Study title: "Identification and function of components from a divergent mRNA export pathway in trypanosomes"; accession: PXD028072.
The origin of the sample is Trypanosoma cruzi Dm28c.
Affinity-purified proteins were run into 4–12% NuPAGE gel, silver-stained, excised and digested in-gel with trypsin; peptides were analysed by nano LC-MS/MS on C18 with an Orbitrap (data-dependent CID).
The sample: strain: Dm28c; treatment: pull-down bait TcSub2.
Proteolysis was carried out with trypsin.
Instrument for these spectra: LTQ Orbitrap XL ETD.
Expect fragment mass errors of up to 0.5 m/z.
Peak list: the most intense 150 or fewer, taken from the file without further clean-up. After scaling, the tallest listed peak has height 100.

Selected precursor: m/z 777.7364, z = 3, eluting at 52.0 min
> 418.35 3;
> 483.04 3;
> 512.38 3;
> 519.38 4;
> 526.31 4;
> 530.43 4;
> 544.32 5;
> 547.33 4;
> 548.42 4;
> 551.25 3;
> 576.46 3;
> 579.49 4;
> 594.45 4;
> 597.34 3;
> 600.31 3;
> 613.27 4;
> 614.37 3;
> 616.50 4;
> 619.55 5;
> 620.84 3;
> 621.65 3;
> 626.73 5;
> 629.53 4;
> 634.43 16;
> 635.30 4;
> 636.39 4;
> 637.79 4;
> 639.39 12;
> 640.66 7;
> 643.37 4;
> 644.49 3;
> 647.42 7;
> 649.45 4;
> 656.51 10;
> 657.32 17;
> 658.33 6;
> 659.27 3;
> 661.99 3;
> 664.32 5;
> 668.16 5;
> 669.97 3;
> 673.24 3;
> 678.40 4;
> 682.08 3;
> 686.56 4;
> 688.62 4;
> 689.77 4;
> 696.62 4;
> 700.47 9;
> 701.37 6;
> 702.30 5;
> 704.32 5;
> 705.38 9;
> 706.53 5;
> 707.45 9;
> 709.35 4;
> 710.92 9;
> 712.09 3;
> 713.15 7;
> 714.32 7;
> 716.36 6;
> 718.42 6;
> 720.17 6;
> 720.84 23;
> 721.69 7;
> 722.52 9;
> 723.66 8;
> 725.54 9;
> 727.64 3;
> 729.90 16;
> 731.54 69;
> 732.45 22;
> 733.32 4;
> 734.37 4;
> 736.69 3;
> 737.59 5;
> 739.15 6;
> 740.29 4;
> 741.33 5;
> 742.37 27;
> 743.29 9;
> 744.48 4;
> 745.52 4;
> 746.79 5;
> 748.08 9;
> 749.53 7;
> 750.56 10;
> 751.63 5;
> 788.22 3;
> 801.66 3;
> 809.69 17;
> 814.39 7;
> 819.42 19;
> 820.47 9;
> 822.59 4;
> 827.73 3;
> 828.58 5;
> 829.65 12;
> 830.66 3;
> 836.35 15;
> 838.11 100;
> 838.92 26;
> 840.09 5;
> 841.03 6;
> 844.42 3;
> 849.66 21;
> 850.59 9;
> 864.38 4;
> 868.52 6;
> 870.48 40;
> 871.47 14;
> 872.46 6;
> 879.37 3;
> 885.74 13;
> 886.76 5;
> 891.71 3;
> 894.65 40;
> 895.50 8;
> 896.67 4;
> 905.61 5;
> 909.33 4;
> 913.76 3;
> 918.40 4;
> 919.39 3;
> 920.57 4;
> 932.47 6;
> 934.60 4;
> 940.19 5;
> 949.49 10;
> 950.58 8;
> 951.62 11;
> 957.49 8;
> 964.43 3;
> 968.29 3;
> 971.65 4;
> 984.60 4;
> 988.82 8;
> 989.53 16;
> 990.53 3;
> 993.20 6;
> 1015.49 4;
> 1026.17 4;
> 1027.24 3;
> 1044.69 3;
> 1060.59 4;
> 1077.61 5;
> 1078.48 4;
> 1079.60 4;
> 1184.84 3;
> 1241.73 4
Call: ATEELLGRPPSFTLNASETAAR [high, 99%]
Modifications: none; Molecular formula: C100H163N29O35; Calculated monoisotopic mass: 2330.1866 Da; Cleavages seen: 10 of 21; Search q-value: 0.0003; Protein match: Heat shock protein (TCDM_05266, V5DFF3); Residues: 359-380; Protein's organism: Trypanosoma cruzi; Measured neutral mass: 2330.187 Da; Stretches of unproven order: A1-L5, P9-T13, T19-R22
Peak identities: y4 at 418.35, y5 +E at 547.33, y7 +AS at 705.38, y8 +N at 819.42, y9 +L at 932.47, y14(2+) at 731.54, y15(2+) +R at 809.69, y16(2+) +G at 838.11, y17(2+) +L at 894.65, b5 at 544.32, b6 +L at 657.32, b8 +GR at 870.48, b13(2+) at 700.47, b16(2+) +LNA at 849.66, y14-H2O(2+) at 722.52, b6-H2O at 639.39, b9-H2O at 949.49, y6 or y12(2+) at 634.43, b6 iso1 at 658.33, y7 iso1 at 706.53, y8 iso1 at 820.47, b8 iso1 at 871.47